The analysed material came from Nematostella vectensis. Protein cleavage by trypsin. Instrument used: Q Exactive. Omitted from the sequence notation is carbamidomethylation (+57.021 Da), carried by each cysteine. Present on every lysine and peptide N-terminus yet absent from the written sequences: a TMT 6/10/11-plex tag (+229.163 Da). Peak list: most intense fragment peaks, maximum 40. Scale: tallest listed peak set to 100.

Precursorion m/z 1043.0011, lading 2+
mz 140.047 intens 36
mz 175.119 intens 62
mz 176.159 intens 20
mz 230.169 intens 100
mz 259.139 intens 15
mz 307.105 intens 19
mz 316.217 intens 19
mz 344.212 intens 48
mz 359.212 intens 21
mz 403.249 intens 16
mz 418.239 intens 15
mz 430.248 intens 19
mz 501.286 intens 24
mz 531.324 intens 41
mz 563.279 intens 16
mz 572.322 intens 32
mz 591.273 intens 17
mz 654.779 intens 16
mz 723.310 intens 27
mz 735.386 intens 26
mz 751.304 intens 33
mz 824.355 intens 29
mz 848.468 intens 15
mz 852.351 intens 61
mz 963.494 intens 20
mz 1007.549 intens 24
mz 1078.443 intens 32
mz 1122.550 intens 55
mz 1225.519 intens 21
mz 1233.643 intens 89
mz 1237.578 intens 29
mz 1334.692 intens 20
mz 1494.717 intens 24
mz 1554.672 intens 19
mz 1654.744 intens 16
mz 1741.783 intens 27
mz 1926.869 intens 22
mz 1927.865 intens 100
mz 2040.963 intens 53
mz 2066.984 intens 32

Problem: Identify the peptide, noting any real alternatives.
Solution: NSCCTPEFTVELAATR - 0.99

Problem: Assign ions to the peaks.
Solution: 175.119 (y1) | 230.169 (intact tag) | 259.139 (y2-17) | 316.217 (a1) | 344.212 (b1) | 403.249 (a2) | 418.239 (y4) | 531.324 (y5) | 563.279 (a3) | 591.273 (b3) | 723.310 (a4) | 751.304 (b4) | 824.355 (a5) | 852.351 (b5) | 1007.549 (y9) | 1078.443 (b7) | 1225.519 (b8) | 1233.643 (y11) | 1334.692 (y12) | 1494.717 (y13) | 1554.672 (b11) | 1654.744 (y14) | 1741.783 (y15)